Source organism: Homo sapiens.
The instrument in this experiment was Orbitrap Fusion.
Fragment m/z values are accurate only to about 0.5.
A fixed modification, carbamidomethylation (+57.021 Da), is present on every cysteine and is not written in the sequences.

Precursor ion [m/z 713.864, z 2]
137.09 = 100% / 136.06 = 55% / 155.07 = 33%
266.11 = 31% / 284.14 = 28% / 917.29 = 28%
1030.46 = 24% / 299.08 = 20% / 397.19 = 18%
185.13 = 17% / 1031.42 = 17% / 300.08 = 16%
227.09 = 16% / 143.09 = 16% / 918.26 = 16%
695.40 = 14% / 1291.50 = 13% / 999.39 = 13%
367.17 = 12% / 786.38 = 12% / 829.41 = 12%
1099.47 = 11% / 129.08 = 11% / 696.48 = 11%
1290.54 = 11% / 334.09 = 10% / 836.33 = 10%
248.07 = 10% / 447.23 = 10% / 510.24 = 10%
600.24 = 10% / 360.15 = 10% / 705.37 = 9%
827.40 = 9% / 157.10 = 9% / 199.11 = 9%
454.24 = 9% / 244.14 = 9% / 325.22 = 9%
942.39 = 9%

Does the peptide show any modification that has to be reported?
Affirmative: a heavy SILAC label on K1 and a heavy SILAC label on K12.

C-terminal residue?
Lysine, symbol K.

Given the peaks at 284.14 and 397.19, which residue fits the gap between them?
Gap of 113.05 observed, consistent with residue mass 113.08 for leucine or isoleucine (L/I).

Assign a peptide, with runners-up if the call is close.
#1 K[Label:13C(6)15N(2)]SFNDDAMLIEK[Label:13C(6)15N(2)], 99%

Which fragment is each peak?
y1-18 at 137.09, y1 at 155.07, y2-18 at 266.11, y2 at 284.14, y3 at 397.19, y4 at 510.24, b5 at 600.24, y6-17 at 695.40, b7 at 786.38, y7 at 827.40, b8 at 917.29, b8 isotope at 918.26, y8 at 942.39, b9 at 1030.46, b9 isotope at 1031.42, y11 at 1290.54